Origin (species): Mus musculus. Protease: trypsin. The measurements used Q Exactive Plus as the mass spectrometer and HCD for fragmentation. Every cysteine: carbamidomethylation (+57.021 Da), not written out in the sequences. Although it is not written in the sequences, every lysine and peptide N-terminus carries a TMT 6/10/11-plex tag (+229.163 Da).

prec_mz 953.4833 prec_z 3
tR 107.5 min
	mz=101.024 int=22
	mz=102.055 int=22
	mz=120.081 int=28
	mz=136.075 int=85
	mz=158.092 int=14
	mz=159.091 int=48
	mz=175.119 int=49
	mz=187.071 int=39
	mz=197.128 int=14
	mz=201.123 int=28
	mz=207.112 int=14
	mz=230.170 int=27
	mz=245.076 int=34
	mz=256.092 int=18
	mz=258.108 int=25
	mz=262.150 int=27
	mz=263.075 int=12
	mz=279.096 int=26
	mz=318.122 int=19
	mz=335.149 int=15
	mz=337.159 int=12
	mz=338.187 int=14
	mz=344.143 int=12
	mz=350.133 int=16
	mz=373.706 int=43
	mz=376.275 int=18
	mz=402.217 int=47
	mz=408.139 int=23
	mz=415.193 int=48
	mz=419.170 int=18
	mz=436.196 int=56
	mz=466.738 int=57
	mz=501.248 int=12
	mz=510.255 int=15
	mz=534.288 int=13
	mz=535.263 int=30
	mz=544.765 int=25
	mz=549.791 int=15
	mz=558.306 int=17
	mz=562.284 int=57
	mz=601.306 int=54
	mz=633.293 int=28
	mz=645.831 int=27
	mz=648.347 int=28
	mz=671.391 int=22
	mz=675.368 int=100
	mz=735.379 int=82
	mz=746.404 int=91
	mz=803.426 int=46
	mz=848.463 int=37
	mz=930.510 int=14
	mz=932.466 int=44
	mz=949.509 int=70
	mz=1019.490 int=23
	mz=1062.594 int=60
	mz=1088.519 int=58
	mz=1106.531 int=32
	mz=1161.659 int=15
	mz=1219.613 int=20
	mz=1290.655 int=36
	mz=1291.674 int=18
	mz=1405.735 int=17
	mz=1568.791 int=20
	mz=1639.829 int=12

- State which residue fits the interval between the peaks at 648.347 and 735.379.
  Subtraction gives 87.032, which matches the residue mass of serine (S) (87.032).

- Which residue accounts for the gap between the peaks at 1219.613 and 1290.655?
  Observed difference: 71.042. Matching residue: alanine (A). Residue mass: 71.037.

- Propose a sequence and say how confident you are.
  * GSGMIAGESSLAYDEVITISLVTCR: 0.99

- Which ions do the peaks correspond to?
  675.368 = b5 | 746.404 = b6 | 136.075 = imm(Y) | 735.379 = y6 | 949.509 = y8 | 1062.594 = y9 | 1088.519 = b10-H2O | 562.284 = b4 | 436.196 = y3 | 175.119 = y1 | 803.426 = b7 | 932.466 = b8 | 187.071 = GE internal | 848.463 = y7 | 1290.655 = b12 | 245.076 = DE internal | 1106.531 = b10 | 535.263 = y4 | 201.123 = SL internal | 648.347 = y5 | 230.170 = whole tag | 279.096 = YD internal | 258.108 = AGE internal | 408.139 = YDE internal | 1019.490 = b9 | 102.055 = imm(E) | 1568.791 = y13 | 1219.613 = b11 | 318.122 = y2-NH3 | 419.170 = y3-NH3 | 1405.735 = y12 | 350.133 = AYD internal | 1161.659 = y10 | 335.149 = y2 | 158.092 = y1-NH3 | 534.288 = a4 | 344.143 = DEV internal | 1639.829 = y14